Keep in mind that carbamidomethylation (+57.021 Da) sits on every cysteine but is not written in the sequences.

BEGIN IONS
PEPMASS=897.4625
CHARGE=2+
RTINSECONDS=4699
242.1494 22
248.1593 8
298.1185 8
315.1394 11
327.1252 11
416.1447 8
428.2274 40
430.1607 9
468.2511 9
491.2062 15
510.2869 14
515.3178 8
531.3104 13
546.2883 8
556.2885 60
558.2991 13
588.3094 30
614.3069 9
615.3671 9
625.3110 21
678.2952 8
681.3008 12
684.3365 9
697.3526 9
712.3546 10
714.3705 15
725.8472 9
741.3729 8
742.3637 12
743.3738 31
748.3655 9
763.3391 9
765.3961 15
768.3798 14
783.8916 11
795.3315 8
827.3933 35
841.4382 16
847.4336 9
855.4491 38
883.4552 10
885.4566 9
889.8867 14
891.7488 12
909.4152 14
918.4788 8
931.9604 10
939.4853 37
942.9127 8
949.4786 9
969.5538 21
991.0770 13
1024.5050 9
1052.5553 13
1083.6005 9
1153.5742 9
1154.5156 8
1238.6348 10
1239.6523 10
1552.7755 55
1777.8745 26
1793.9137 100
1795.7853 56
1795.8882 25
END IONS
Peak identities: y4 = 510.2869; y5 = 625.3110; y6 = 712.3546; y8 = 939.4853; y9 = 1052.5553; y10 = 1238.6348; y12 = 1552.7755; b2 = 242.1494; b3 = 428.2274; b4 = 556.2885; b5 = 742.3637; b6 = 855.4491; y12-NH3++ = 768.3798; a5 = 714.3705; precursor = 1793.9137; int(WQWL) = 614.3069
Sequences that fit:
  LQWQWLLNSDTVYK | 99%
Chemical formula: C85H124N20O23
Error: -2.4 ppm
Species: Flavobacterium johnsoniae

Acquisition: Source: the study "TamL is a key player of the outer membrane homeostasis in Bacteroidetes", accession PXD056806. Species: Flavobacterium johnsoniae. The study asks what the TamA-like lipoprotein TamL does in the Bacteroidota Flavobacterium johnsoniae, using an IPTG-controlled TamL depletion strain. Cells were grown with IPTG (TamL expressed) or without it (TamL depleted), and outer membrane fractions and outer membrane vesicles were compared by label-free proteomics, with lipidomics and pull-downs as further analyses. The sample: medium: CYE medium. Digestion protease: trypsin. Data were collected on timsTOF Pro.